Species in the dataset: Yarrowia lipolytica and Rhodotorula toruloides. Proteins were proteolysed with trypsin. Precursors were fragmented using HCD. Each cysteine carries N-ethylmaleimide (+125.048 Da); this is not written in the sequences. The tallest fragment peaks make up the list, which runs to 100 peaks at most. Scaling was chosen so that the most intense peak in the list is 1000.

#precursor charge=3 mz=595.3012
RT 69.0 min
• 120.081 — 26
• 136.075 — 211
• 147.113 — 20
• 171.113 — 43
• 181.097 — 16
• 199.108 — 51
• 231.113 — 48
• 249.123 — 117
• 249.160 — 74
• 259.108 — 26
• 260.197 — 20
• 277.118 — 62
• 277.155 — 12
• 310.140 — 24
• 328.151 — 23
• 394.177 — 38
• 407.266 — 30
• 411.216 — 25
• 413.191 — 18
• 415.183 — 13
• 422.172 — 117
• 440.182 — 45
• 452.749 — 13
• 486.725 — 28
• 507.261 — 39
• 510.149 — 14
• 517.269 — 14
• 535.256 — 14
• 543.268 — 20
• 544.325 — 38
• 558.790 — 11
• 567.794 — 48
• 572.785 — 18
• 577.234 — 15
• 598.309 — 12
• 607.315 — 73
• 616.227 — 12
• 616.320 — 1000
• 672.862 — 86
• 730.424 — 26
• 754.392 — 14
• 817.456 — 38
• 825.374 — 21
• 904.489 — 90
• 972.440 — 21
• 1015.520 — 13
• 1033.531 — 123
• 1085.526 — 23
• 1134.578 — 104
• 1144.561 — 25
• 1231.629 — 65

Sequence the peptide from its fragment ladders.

The precursor appears at m/z 595.3012 with charge 3+; its neutral mass is 1782.882 Da.

y series from the C-terminal end, starting value H2O + H+ (19.018):
y1 147.113: +128.095 = K
y2 260.197: +113.084 = L/I
y3 407.266: +147.069 = F
y4 544.325: +137.059 = H
y? 730.424: +186.099 = maybe W, or S + V; order not shown
y? 817.456: +87.032 = S
y? 904.489: +87.033 = S
y? 1033.531: +129.042 = E
y? 1134.578: +101.047 = T
y? 1231.629: +97.051 = P
Last y -> MH+ (whole peptide): 552.26 = residues not identified by this step

The b ladder begins at 1.007 (a proton) and is read from the N-terminus:
b2 277.118: +276.111 = maybe E + F; order not shown
b3 440.182: +163.064 = Y

Across the two ladders, b 440.182 to the complement of y 1231.629: 113.09 = L/I

Together the steps give (276.111 Da)YLPTESS(186.099 Da)HFLK, with each open stretch written as its mass. Mass does not tell L from I, so L stands for either.

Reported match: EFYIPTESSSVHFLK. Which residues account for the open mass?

EF accounts for the 276.111 gap (calc. 276.111).
SV accounts for the 186.099 gap (calc. 186.100).
Calculated mass 1782.883 Da; observed 1782.882 Da.

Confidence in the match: 99%
Explained peaks:
147.113: y1 +K
260.197: y2 +L
407.266: y3 +F
544.325: y4 +H
730.424: y6 +SV
817.456: y7 +S
904.489: y8 +S
452.749: y8^2+
1033.531: y9 +E
517.269: y9^2+
1134.578: y10 +T
567.794: y10^2+
1231.629: y11 +P
616.320: y11^2+
672.862: y12^2+ +I
754.392: y13^2+ +Y
277.118: b2 +EF
440.182: b3 +Y
1015.520: y9-18
558.790: y10-18^2+
607.315: y11-18^2+
259.108: b2-18
422.172: b3-18
535.256: b4-18
249.123: a2
171.113: internal PT-28
181.097: internal PT-18
199.108: internal PT
249.160: internal YI-28
277.155: internal YI
310.140: internal PTE-18
328.151: internal PTE
415.183: internal PTES
120.081: immonium F
136.075: immonium Y